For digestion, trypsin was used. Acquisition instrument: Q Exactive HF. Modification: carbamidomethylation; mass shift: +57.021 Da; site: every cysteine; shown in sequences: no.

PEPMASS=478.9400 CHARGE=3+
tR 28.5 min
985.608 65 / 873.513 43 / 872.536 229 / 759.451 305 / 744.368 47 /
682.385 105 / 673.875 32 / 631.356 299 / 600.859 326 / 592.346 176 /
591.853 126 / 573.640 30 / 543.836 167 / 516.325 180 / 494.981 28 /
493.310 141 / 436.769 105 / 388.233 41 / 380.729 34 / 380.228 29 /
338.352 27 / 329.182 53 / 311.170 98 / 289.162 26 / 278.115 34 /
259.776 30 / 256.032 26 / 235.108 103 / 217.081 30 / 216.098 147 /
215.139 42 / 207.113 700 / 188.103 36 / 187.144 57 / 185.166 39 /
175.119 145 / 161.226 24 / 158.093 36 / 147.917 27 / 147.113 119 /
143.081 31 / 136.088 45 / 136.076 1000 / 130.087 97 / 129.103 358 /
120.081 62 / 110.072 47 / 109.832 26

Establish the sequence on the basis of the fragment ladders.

The uncharged mass of the precursor at m/z 478.9400 (3+) is 1433.798 Da.

Stepping through the y ions from the C-terminus, beginning from water plus a proton (19.018):
y1 175.119: +156.101 = R
y2 289.162: +114.043 = N
y3 388.233: +99.071 = V
y4 516.325: +128.092 = K
y5 631.356: +115.031 = D
y6 759.451: +128.095 = K
y7 872.536: +113.085 = L/I
y8 985.608: +113.072 = L/I
MH+ exceeds the last y ion by 449.20, corresponding to an unread stretch

The steps fix [449.20 Da]LLKDKVNR, where a mass stands for residues that they leave open. Each L may be isoleucine.

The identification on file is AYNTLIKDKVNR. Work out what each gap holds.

449.20 Da is AYNT, whose residues add up to 449.191.
Whole peptide: calculated 1433.799 Da, measured 1433.798.

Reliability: high, 99%
Peak labels: 136.076 (imm. Y) | 207.113 (a2) | 600.859 (y10^2) | 759.451 (y6) | 631.356 (y5) | 872.536 (y7) | 516.325 (y4) | 592.346 (y10-NH3^2) | 543.836 (y9^2) | 216.098 (NT internal) | 175.119 (y1) | 493.310 (y8^2) | 591.853 (y10-H2O^2) | 436.769 (y7^2) | 682.385 (y11^2) | 235.108 (b2) | 311.170 (NTL-H2O internal) | 985.608 (y8) | 187.144 (TL-CO internal) | 329.182 (NTL internal) | 215.139 (TL internal) | 388.233 (y3) | 188.103 (NT-CO internal) | 158.093 (y1-NH3) | 278.115 (YN internal) | 673.875 (y11-NH3^2) | 380.228 (y6^2) | 289.162 (y2)